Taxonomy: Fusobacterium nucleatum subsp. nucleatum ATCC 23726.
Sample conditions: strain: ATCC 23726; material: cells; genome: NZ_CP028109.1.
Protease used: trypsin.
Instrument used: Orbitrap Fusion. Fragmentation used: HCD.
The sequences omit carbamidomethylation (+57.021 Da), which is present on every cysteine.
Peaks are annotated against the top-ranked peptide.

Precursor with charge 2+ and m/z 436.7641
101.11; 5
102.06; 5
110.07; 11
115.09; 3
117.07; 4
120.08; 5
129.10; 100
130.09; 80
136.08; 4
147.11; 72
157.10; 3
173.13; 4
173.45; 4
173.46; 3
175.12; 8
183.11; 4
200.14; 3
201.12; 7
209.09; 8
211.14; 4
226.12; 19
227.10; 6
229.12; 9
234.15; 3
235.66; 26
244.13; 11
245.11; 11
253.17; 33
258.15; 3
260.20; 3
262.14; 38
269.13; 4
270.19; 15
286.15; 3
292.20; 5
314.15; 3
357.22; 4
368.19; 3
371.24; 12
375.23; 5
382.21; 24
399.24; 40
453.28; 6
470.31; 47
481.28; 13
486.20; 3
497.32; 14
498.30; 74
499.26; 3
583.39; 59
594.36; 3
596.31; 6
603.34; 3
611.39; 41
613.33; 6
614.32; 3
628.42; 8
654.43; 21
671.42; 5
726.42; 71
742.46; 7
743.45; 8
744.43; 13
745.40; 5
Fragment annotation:
y1: 147.11
y2: 262.14
y3: 375.23
y5: 603.34
b2: 270.19
b3: 399.24
b4: 498.30
b5: 611.39
b6: 726.42
y1-H2O: 129.10
y1-NH3: 130.09
y2-H2O: 244.13
y2-NH3: 245.11
b2-NH3: 253.17
b3-NH3: 382.21
b4-NH3: 481.28
b5-NH3: 594.36
a3: 371.24
a4: 470.31
a5: 583.39
EV-CO internal: 201.12
EV internal: 229.12
RE internal: 286.15
immonium K: 101.11
immonium E: 102.06
Putative peptide: IREVLDK
Certainty: confident, 99%
Modified residues: none; Error: +1.1 ppm; Backbone bonds with an ion: 5 of 6; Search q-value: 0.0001; Protein's organism: Fusobacterium nucleatum; Order taken from the database: I1-R2